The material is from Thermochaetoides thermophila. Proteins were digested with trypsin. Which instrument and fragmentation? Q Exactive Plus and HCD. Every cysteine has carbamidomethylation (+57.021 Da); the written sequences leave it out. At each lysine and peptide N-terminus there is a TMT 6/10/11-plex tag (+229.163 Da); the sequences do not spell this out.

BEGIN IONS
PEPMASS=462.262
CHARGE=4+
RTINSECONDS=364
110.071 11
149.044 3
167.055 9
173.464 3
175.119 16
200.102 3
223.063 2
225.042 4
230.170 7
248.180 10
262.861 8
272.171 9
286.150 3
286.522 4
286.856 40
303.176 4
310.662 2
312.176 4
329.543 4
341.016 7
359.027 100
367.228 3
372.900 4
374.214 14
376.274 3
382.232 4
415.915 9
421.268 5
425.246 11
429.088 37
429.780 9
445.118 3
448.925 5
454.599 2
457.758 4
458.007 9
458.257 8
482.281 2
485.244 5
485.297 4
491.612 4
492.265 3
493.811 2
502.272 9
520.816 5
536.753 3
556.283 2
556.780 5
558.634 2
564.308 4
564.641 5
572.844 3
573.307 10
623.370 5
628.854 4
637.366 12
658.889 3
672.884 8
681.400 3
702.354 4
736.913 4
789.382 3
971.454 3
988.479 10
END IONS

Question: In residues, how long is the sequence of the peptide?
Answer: A total of 12 residues.

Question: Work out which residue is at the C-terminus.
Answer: R, that is, arginine.

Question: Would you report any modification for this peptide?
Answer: Negative.

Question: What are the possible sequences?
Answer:
  RKDQASEAQAQR [very strong]

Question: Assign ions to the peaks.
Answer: y1 at 175.119, internal-QA at 200.102, intact tag at 230.170, y2-NH3 at 286.150, b3³⁺ at 286.856, y2 at 303.176, b4³⁺ at 329.543, y3 at 374.214, b6³⁺ at 382.232, b3-NH3²⁺ at 421.268, b7³⁺ at 425.246, b3²⁺ at 429.780, b8³⁺ at 448.925, p-H2O⁴⁺ at 457.758, p-NH3⁴⁺ at 458.007, p-NH3⁴⁺+i at 458.257, y4-NH3 at 485.244, b4-NH3²⁺ at 485.297, b9³⁺ at 491.612, b4²⁺ at 493.811, y4 at 502.272, b5-NH3²⁺ at 520.816, y5-NH3 at 556.283, b6²⁺ at 572.844, y5 at 573.307, b7-NH3²⁺ at 628.854, b7²⁺ at 637.366, b8²⁺ at 672.884, y6 at 702.354, b9²⁺ at 736.913, y7 at 789.382, y9-NH3 at 971.454, y9 at 988.479